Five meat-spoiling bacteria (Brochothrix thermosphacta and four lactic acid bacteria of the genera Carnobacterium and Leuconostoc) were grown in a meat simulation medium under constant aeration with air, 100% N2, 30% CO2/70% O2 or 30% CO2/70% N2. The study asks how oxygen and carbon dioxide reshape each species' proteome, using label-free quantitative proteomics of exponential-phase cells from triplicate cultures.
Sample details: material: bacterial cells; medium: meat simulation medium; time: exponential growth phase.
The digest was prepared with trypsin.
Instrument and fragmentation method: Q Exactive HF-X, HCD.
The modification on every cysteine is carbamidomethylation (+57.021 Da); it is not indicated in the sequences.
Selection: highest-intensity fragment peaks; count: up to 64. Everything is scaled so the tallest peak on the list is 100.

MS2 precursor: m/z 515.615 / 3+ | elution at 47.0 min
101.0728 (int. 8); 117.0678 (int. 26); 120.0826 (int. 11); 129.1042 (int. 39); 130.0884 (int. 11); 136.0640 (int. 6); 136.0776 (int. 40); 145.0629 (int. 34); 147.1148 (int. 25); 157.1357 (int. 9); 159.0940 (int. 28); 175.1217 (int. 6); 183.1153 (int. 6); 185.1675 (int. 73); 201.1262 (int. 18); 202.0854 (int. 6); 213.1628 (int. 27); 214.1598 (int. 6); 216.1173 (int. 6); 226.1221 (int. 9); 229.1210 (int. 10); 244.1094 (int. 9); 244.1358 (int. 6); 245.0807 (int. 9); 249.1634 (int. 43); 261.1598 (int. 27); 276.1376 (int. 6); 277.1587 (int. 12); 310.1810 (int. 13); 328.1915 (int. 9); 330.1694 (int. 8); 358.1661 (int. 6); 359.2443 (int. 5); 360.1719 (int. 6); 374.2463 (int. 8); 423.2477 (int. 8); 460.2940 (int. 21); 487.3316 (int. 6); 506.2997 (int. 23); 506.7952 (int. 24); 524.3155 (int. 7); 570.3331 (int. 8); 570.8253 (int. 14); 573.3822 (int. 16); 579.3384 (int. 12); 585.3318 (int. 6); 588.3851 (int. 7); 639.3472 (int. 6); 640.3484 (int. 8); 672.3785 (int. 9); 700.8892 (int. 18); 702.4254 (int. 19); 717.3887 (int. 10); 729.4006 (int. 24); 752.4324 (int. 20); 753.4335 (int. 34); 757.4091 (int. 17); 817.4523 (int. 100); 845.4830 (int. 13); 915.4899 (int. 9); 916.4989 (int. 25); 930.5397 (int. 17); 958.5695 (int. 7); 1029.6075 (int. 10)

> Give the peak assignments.
y(1) = 147.1148 | y(2) = 261.1598 | y(3) = 374.2463 | y(4) = 487.3316 | y(6) = 717.3887 | y(7) = 845.4830 | y(7)^2 = 423.2477 | y(8) = 958.5695 | y(9) = 1029.6075 | y(10)^2 = 579.3384 | y(11)^2 = 672.3785 | y(12)^2 = 700.8892 | y(13)^2 = 729.4006 | b(2) = 145.0629 | b(3) = 202.0854 | y(1)-H2O = 129.1042 | y(1)-NH3 = 130.0884 | y(2)-NH3 = 244.1358 | y(5)-NH3 = 585.3318 | y(9)-H2O^2 = 506.2997 | y(9)-NH3^2 = 506.7952 | y(10)-H2O^2 = 570.3331 | y(10)-NH3^2 = 570.8253 | a(2) = 117.0678 | Imm-Q = 101.0728 | Imm-W = 159.0940

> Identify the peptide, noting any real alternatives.
SGGWQAIKDDIINK
Reliability: very strong, 99%
Could also be: nothing close
Probable co-eluting peptide: VLDELTLAR/2 at m/z 515.31, with y(1) = 175.1217 | b(2) = 213.1628 | b(3) = 328.1915 | y(3) = 359.2443 | y(4) = 460.2940 | y(5) = 573.3822 | y(6) = 702.4254 | y(7) = 817.4523 | y(8) = 930.5397